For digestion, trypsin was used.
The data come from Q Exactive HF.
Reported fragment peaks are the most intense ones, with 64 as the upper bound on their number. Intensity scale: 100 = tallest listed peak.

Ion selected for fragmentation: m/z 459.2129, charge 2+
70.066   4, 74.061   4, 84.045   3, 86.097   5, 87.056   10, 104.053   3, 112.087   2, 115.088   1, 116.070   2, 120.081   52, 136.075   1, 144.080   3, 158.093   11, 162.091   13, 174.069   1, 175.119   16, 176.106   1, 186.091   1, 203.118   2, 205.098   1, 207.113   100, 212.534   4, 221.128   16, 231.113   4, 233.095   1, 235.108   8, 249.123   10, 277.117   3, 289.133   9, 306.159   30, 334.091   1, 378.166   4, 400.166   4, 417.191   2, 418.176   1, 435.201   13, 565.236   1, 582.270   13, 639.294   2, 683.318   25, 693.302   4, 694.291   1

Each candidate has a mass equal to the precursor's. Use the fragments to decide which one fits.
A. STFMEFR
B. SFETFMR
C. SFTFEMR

C - SFTFEMR. Ion matches (b and y): 2 for A, 4 for B and 6 for C.

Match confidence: 0.99
Marked peaks:
m/z 74.061: imm(T)
m/z 84.045: imm(E-H2O)
m/z 104.053: imm(M)
m/z 112.087: imm(R-NH3)
m/z 120.081: imm(F)
m/z 158.093: y1-NH3
m/z 175.119: y1
m/z 207.113: a2
m/z 221.128: internal-FT-CO
m/z 231.113: internal-FT-H2O
m/z 235.108: b2
m/z 249.123: internal-FT
m/z 277.117: internal-FE
m/z 289.133: y2-NH3
m/z 306.159: y2
m/z 378.166: internal-TFE
m/z 417.191: y3-H2O
m/z 418.176: y3-NH3
m/z 435.201: y3
m/z 582.270: y4
m/z 683.318: y5